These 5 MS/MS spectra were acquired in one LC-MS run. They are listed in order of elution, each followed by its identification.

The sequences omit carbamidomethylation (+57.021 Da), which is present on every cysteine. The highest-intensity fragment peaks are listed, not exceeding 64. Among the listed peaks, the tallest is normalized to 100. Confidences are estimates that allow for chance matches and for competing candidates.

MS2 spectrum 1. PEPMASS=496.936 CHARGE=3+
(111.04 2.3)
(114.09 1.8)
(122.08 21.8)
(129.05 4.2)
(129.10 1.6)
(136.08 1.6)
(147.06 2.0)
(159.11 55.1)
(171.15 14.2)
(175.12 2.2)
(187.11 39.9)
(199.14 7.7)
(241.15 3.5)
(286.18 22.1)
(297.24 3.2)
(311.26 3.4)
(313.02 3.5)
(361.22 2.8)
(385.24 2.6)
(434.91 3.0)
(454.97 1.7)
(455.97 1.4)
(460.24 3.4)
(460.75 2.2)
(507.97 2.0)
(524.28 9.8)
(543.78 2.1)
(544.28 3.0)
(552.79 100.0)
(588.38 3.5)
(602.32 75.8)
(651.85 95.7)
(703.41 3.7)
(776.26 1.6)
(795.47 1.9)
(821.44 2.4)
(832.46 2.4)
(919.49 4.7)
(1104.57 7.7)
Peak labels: 175.12 [y1] | 361.22 [y3] | 588.38 [y5] | 703.41 [y6] | 832.46 [y7] | 919.49 [y8] | 524.28 [y10^2] | 1104.57 [y11] | 552.79 [y11^2] | 602.32 [y12^2] | 651.85 [y13^2] | 434.91 [y13^3] | 187.11 [b2] | 286.18 [b3] | 385.24 [b4] | 543.78 [y11-18^2] | 159.11 [a2] | 171.15 [int. VV-28] | 199.14 [int. VV]
Leading candidate: SVVVGGASEDKVSVR, confident, 99%
Modified residues: none
Explained intensity: 87%
Cleavages seen: 10 of 14

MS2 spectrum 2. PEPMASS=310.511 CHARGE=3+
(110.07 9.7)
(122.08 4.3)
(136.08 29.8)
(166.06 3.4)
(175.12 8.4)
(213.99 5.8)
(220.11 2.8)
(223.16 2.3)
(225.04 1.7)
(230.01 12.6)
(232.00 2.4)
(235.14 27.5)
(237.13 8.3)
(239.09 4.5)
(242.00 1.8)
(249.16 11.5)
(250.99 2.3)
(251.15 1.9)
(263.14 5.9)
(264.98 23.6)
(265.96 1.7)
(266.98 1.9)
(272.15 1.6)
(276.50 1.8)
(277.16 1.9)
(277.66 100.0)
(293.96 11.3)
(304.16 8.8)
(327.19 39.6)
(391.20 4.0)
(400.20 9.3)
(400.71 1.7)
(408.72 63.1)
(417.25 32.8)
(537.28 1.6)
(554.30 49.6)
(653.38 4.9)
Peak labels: 175.12 [y1] | 304.16 [y2] | 417.25 [y3] | 554.30 [y4] | 277.66 [y4^2] | 653.38 [y5] | 327.19 [y5^2] | 408.72 [y6^2] | 277.16 [b2] | 537.28 [y4-17] | 249.16 [a2] | 223.16 [int. HI-28] | 235.14 [int. YV-28] | 237.13 [int. VH] | 251.15 [int. HI] | 263.14 [int. YV] | 400.20 [int. YVH] | 110.07 [imm H] | 136.08 [imm Y]
Leading candidate: LYVHIER, confident, 99%
Modified residues: none
Explained intensity: 82%
Cleavages seen: 6 of 6

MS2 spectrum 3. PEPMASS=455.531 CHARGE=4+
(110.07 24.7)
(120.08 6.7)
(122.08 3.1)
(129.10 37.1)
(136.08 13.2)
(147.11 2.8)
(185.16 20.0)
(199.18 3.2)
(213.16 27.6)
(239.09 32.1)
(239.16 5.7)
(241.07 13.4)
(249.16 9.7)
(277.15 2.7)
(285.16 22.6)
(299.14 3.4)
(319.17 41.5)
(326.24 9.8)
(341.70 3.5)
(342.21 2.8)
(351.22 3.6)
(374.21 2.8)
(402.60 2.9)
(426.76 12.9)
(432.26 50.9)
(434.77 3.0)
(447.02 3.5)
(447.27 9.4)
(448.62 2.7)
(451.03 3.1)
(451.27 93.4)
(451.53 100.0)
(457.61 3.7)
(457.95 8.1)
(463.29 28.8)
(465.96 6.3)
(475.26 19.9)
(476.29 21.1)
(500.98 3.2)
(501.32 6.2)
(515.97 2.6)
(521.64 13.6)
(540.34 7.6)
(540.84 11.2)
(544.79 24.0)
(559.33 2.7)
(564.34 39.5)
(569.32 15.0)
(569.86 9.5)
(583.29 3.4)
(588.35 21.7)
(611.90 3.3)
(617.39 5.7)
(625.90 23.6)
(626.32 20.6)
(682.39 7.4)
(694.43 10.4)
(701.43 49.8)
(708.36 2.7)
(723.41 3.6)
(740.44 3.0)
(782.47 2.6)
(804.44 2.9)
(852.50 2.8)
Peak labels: 319.17 [y3] | 432.26 [y4] | 569.32 [y5] | 285.16 [y5^2] | 682.39 [y6] | 341.70 [y6^2] | 852.50 [y8] | 426.76 [y8^2] | 476.29 [y9^2] | 540.34 [y10^2] | 521.64 [y14^3] | 564.34 [y15^3] | 129.10 [b2^2] | 740.44 [b6] | 434.77 [b7^2] | 342.21 [b9^3] | 625.90 [b11^2] | 694.43 [b12^2] | 463.29 [b12^3] | 500.98 [b13^3] | 723.41 [b6-17] | 617.39 [b11-17^2] | 451.03 [prec-18^4] | 451.27 [prec-17^4] | 110.07 [imm H] | 451.53 [prec-17^4 iso1]
Leading candidate: KKNQQLKVGILHLGSR, confident, 99%
Modified residues: none
Explained intensity: 60%
Cleavages seen: 10 of 15

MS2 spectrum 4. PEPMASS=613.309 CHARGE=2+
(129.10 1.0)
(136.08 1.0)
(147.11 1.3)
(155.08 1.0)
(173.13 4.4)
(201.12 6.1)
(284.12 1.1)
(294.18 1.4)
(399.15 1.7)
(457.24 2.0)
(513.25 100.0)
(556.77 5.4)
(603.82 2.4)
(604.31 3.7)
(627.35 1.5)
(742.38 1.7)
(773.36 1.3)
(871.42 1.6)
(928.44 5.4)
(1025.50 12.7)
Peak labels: 147.11 [y1] | 294.18 [y2] | 457.24 [y3] | 627.35 [y5] | 742.38 [y6] | 871.42 [y7] | 928.44 [y8] | 1025.50 [y9] | 513.25 [y9^2] | 556.77 [y10^2] | 201.12 [b2] | 129.10 [y1-18] | 173.13 [a2] | 155.08 [int. PG] | 399.15 [int. PGED] | 136.08 [imm Y]
Leading candidate: LSPGEDAVYFK, confident, 99%
Modified residues: none
Explained intensity: 95%
Cleavages seen: 9 of 10

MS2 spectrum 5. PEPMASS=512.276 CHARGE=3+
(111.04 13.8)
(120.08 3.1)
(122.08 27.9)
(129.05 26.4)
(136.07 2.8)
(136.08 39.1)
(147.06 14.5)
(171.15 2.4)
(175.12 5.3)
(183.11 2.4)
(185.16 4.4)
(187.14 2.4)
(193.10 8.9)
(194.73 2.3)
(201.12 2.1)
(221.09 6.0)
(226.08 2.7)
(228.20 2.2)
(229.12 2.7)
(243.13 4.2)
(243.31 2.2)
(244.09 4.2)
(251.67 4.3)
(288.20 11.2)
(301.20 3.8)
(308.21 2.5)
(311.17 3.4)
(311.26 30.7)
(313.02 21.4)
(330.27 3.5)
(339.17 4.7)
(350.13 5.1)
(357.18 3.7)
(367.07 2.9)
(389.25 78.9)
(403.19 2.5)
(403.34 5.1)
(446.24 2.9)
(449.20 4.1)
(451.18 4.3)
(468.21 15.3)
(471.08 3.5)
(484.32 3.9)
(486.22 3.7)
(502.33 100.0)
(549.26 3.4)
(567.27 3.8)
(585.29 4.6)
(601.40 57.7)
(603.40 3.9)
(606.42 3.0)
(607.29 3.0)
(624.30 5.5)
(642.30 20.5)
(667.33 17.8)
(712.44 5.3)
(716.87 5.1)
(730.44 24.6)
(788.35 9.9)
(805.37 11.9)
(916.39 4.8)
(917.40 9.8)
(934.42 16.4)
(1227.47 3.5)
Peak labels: 175.12 [y1] | 288.20 [y2] | 389.25 [y3] | 502.33 [y4] | 251.67 [y4^2] | 601.40 [y5] | 301.20 [y5^2] | 730.44 [y6] | 244.09 [b2] | 357.18 [b3] | 486.22 [b4] | 585.29 [b5] | 642.30 [b6] | 805.37 [b7] | 934.42 [b8] | 484.32 [y4-18] | 712.44 [y6-18] | 226.08 [b2-18] | 339.17 [b3-18] | 468.21 [b4-18] | 567.27 [b5-18] | 624.30 [b6-18] | 788.35 [b7-17] | 916.39 [b8-18] | 917.40 [b8-17] | 193.10 [int. GY-28] | 201.12 [int. EV-28] | 221.09 [int. GY] | 229.12 [int. EV] | 243.13 [int. LE] | 350.13 [int. GYE] | 449.20 [int. EVGY] | 136.08 [imm Y]
Leading candidate: ENLEVGYEVLTIR, confident, 99%
Modified residues: none
Explained intensity: 68%
Cleavages seen: 11 of 12

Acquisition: Source species: Homo sapiens. Proteins were digested with trypsin. Note that fragmentation was by HCD.